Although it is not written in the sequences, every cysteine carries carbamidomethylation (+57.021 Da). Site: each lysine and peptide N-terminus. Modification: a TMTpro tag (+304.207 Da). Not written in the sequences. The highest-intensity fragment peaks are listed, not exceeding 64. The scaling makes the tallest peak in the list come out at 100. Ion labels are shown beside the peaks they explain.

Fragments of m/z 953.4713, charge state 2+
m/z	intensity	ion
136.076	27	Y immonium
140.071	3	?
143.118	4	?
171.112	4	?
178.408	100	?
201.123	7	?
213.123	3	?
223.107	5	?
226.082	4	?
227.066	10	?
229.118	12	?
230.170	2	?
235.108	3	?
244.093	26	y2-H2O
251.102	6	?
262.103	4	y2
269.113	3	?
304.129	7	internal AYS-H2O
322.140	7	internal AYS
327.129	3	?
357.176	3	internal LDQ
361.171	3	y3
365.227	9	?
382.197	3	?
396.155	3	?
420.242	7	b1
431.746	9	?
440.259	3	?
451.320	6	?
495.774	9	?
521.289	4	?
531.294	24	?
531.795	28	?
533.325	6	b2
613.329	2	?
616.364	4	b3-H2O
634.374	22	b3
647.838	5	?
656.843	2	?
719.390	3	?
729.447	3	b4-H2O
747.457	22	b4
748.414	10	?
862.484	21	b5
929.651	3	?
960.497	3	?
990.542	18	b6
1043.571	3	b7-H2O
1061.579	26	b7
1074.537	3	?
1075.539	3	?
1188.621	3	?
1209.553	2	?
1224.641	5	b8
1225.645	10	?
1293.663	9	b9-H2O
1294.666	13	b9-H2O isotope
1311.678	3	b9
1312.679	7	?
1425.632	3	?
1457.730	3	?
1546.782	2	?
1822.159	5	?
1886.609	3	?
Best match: DLTLDQAYSYAVEN [99%]
Mods: only the fixed ones
Elemental formula: C78[13C]7H129N17[15N]2O30
Precursor mass error: -2.5 ppm
Intensity explained: 41%
Source protein: Tryptophan--tRNA ligase, cytoplasmic (WARS1, P23381)
Protein positions: 205-218
Measured neutral mass: 1904.928 Da
Specificity: one end was not made by the enzyme
Stretches of unproven order: Y10-A11, E13-N14

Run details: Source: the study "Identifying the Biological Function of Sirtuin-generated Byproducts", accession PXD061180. The biological source of the sample is Homo sapiens. The sample: strain: HCT116; material: cell lysate; extract: soluble fraction after 48-58 °C heat gradient; multiplexed treatments: water control, O-acetyl-ADP-ribose, ADP-ribose, nicotinamide, NAD, AMP (1 mM each). Protease for the digest: trypsin. The measurements used Orbitrap Fusion Lumos as the mass spectrometer and HCD for fragmentation.